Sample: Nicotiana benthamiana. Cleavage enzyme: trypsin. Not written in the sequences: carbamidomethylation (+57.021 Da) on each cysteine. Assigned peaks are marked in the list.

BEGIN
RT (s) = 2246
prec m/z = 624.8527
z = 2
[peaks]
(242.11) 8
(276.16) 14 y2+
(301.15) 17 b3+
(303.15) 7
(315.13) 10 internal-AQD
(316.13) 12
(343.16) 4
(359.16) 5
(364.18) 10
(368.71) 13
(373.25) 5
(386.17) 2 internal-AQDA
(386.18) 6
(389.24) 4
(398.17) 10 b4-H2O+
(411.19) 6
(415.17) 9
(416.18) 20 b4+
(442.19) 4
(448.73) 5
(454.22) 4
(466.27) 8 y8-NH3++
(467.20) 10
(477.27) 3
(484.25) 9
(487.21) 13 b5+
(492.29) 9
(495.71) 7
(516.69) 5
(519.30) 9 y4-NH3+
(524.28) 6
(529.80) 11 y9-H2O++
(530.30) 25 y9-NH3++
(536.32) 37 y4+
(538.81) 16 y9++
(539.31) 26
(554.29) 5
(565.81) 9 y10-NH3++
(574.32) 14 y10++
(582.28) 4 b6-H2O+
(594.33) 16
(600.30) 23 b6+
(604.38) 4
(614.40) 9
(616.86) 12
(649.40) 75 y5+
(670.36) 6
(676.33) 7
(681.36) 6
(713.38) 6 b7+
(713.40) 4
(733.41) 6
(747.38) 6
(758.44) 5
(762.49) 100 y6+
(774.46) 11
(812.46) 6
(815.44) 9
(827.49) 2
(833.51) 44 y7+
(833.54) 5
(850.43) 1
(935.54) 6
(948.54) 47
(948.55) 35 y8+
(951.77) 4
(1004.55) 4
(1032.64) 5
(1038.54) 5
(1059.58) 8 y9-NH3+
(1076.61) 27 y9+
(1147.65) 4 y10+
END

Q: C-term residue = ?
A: R, arginine.

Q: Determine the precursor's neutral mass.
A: Mass (neutral) 1247.691 Da, computed as (m/z − 1.00728) × 2.

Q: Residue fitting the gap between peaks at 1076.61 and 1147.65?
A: gap=71.04; residue=alanine (A); residue mass=71.04

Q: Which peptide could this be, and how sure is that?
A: TAQDALIFLTR - high, 99%

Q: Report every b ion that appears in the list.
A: b3, b4, b5, b6 and b7.

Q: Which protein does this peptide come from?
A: Serine carboxypeptidase 24 (LOC107809537, A0AC58RXX5, Nicotiana tabacum), residues 160 to 170; number of other genes with the same peptide: 1.